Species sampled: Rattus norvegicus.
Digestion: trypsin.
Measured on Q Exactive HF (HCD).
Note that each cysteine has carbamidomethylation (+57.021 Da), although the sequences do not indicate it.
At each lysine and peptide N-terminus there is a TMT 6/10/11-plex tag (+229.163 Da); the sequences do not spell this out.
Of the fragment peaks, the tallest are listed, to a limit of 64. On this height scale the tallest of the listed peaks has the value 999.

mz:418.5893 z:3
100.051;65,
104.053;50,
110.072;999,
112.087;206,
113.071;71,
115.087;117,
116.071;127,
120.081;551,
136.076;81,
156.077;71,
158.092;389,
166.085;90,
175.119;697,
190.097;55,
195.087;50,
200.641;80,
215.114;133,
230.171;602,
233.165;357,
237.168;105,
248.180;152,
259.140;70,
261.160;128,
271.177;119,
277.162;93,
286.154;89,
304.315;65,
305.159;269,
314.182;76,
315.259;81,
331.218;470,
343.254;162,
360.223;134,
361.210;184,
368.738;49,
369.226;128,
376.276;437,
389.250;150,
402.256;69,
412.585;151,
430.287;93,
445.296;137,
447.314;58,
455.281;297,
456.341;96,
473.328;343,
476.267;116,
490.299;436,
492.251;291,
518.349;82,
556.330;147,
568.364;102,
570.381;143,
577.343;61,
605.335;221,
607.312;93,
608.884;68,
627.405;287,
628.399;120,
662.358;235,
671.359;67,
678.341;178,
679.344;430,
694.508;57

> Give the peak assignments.
mz,ion
175.119,y1
389.250,y3
490.299,y4
314.182,y5(2+)
343.254,b1
456.341,b2
570.381,b3
627.405,b4
158.092,y1-17
259.140,y2-17
315.259,a1
412.585,precursor-18(3+)
110.072,imm. H
112.087,imm. R-17
230.171,cleaved tag

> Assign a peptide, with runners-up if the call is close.
ILNGHTLTR (0.99)

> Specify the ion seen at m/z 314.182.
At m/z 314.182: y5(2+), corresponding to the last 5 residues (HTLTR), charge 2+.

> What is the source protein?
Mitochondrial proton/calcium exchanger protein (Letm1, Q5XIN6), residues 184 to 192.

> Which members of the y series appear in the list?
y1, y3, y4 and y5.